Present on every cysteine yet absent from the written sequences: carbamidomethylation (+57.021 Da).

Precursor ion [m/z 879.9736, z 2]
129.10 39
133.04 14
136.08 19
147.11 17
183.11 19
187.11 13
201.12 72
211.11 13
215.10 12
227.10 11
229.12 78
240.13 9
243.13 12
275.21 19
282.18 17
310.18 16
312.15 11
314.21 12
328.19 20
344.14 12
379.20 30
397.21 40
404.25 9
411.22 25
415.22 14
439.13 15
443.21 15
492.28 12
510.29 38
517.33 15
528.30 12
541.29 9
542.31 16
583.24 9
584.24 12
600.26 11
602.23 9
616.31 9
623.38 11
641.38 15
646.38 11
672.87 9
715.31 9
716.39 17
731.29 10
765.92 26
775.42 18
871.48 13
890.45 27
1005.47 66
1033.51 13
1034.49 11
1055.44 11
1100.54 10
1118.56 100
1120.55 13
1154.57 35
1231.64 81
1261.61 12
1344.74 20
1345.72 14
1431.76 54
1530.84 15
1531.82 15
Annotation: y1 at 147.11; y2 at 275.21; y3 at 404.25; y4 at 517.33; y5 at 646.38; y6 at 775.42; y7 at 890.45; y8 at 1005.47; y9 at 1118.56; y10 at 1231.64; y11 at 1344.74; y11^2 at 672.87; y12 at 1431.76; y12^2 at 716.39; y13 at 1530.84; y13^2 at 765.92; b2 at 229.12; b3 at 328.19; b4 at 415.22; b5 at 528.30; b6 at 641.38; y1-H2O at 129.10; y9-H2O at 1100.54; b2-H2O at 211.11; b3-H2O at 310.18; b4-H2O at 397.21; b5-H2O at 510.29; b6-H2O at 623.38; a2 at 201.12; internal-VS at 187.11; internal-EL at 243.13; internal-SLL at 314.21; internal-LDD at 344.14
Ranking:
1. EVVSLLLDDEELEKK (99%)
Molecular formula: C77H131N17O29; Calculated monoisotopic mass: 1757.9299 Da; Error: +1.6 ppm; Share of listed intensity explained: 68%; Cleavages seen: 13 of 14; Taxon: Homo sapiens; Neutral mass: 1757.933 Da

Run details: Organism(s): Homo sapiens. Sample details: strain: LoVo. Digestion enzyme: trypsin. Fragment ions were generated by HCD.